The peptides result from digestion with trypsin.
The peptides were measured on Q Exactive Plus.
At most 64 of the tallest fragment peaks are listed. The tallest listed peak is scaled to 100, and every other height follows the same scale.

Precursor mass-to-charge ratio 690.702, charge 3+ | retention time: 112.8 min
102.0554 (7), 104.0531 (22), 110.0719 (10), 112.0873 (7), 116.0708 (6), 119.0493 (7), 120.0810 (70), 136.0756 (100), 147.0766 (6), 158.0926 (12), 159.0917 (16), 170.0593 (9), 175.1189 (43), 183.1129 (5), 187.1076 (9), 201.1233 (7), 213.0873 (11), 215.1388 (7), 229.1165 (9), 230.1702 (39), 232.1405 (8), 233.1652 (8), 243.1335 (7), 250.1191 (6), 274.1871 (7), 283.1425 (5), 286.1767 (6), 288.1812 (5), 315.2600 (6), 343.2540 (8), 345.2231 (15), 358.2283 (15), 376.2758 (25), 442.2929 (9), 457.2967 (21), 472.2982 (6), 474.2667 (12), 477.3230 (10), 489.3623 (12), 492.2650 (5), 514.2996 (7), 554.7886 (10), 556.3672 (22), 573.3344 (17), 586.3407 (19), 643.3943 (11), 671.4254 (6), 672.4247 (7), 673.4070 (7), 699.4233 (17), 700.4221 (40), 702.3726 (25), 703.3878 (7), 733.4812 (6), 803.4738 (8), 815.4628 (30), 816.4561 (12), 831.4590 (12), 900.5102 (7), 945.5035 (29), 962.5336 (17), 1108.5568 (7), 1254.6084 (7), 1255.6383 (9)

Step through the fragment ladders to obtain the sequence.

A precursor at m/z 690.702 with charge 3+ means a neutral mass of 2069.084 Da.

Reading the y ions from the C-terminus, with water plus a proton (19.018) as the start:
y1 175.1189: +156.1011 = R
y2 232.1405: +57.0216 = G
y3 345.2231: +113.0826 = L/I
y4 474.2667: +129.0436 = E
y5 573.3344: +99.0677 = V
y6 702.3726: +129.0382 = E
y7 815.4628: +113.0902 = L/I
y8 962.5336: +147.0708 = F
The last y ion falls 1107.56 short of MH+, which corresponds to residues left unassigned

With a proton (1.007) as the starting point, the b ladder from the N-terminus reads:
b1 358.2283: +357.2210 = Q with the terminal +229.16
b2 457.2967: +99.0684 = V
b3 556.3672: +99.0705 = V
b4 643.3943: +87.0271 = S
b5 700.4221: +57.0278 = G
b6 831.4590: +131.0369 = M
b7 945.5035: +114.0445 = N
b8 1108.5568: +163.0533 = Y
b9 1255.6383: +147.0815 = F

The matched sequence, [+229.1629]-QVVSGMNYFLEVEIGR, has a theoretical mass of 2069.082 Da. The steps do not tell L from I, so the letters chosen there are not shown by the ladders.

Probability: 99%
Interpreted peaks: 102.0554: E immonium, 104.0531: M immonium, 112.0873: R-NH3 immonium, 120.0810: F immonium, 136.0756: Y immonium, 158.0926: y1-NH3, 175.1189: y1, 187.1076: int. VS, 201.1233: int. EV-CO, 215.1388: int. LE-CO, 229.1165: int. EV, 230.1702: whole tag, 232.1405: y2, 243.1335: int. LE, 286.1767: int. VVS, 345.2231: y3, 358.2283: b1, 457.2967: b2, 474.2667: y4, 554.7886: y9-NH3²⁺, 556.3672: b3, 573.3344: y5, 643.3943: b4, 672.4247: a5, 700.4221: b5, 702.3726: y6, 815.4628: y7, 831.4590: b6, 945.5035: b7, 962.5336: y8, 1108.5568: b8, 1255.6383: b9